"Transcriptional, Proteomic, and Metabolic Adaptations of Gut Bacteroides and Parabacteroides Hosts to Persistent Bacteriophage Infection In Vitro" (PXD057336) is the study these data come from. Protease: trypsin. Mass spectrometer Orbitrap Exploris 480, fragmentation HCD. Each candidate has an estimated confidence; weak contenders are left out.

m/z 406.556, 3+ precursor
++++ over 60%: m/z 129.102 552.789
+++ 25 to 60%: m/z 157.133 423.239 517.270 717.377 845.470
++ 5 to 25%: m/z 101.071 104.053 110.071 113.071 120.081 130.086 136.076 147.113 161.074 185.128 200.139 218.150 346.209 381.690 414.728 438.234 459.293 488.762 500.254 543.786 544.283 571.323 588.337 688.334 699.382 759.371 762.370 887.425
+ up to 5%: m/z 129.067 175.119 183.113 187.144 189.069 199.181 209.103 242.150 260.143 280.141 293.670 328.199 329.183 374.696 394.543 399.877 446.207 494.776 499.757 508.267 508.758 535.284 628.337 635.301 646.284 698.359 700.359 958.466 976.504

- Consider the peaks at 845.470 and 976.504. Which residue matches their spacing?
  The residue matching the gap of 131.034 is methionine (M), residue mass 131.040.

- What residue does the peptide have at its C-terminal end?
  Lysine, symbol K.

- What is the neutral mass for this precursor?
  The value is 1216.646 Da, the product of (m/z − 1.00728) and 3.

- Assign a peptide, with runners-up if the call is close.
  LAGMKEELQAK [high]

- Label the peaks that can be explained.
  147.11 -> y1, 218.15 -> y2, 346.21 -> y3, 459.29 -> y4, 588.34 -> y5, 717.38 -> y6, 845.47 -> y7, 423.24 -> y7^2+, 976.50 -> y8, 488.76 -> y8^2+, 517.27 -> y9^2+, 552.79 -> y10^2+, 185.13 -> b2, 242.15 -> b3, 759.37 -> b7, 129.10 -> y1-18, 130.09 -> y1-17, 200.14 -> y2-18, 328.20 -> y3-18, 329.18 -> y3-17, 414.73 -> y7-17^2+, 508.27 -> y9-18^2+, 508.76 -> y9-17^2+, 543.79 -> y10-18^2+, 157.13 -> a2, 129.07 -> int(AG), 161.07 -> int(GM-28), 189.07 -> int(GM), 260.14 -> int(MK), 446.21 -> int(GMKE), 101.07 -> immonium Q, 104.05 -> immonium M, 544.28 -> y10-18^2+ isotope

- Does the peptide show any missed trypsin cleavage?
  Cleavage did not occur after K5; the total is 1.